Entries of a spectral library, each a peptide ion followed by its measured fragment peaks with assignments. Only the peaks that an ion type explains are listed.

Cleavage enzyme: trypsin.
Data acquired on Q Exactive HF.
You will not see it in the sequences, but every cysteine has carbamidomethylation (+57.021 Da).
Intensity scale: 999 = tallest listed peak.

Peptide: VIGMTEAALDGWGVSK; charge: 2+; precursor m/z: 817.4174
129.102	211	y1-H2O+
130.086	82	y1-NH3+
147.112	159	y1+
157.097	42	internal GV
159.091	100	imm(W)
159.113	59	internal VS-CO
171.112	62	internal IG
185.128	44	internal AL
185.165	999	a2+
187.107	50	internal VS
189.068	54	internal GM
203.102	46	internal TE-CO
213.087	48	internal TE-H2O
213.160	346	b2+
216.134	58	y2-H2O+
231.096	90	internal TE
233.094	62	internal MT
234.145	245	y2+
270.181	709	b3+
272.103	93	internal GMT-H2O
290.116	99	internal GMT
300.154	44	internal ALD
301.126	45	internal GWG
302.133	81	internal TEA
333.213	73	y3+
390.235	295	y4+
416.156	57	internal DGWG
576.316	109	y5+
633.335	464	y6+
748.361	239	y7+
861.442	231	y8+
932.481	262	y9+
1003.517	235	y10+
1114.544	38	y11-H2O+
1132.563	138	y11+
1233.609	188	y12+
1421.665	182	y14+
Certainty: 99%